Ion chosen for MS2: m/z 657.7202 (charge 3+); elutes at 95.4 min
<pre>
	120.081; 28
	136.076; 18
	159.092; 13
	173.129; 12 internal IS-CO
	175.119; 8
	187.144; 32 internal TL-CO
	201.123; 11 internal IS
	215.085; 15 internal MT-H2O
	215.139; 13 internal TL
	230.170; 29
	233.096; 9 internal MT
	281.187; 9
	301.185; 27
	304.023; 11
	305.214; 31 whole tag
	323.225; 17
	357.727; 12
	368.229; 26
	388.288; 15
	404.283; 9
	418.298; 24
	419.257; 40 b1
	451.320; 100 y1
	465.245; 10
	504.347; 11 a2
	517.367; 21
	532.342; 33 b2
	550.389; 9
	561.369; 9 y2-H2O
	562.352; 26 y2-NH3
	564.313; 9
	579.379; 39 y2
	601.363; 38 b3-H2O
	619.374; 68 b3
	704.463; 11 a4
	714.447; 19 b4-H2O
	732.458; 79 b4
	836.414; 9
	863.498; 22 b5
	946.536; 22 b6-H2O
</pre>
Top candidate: (+304.21)-NISLMTLDSLQK(+304.21)
Match confidence: 99%
Runners-up: none close
Theoretical neutral mass: 1970.1367 Da
Neutral mass: 1970.139 Da
Order not fixed by the main ion series: T6-L10

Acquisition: organism=Rattus norvegicus. Sample details: strain: Wistar (RjHan:WI), male; material: liver; fraction: 1. Enzymatic digestion was performed using trypsin. Which instrument and fragmentation? Q Exactive HF and HCD.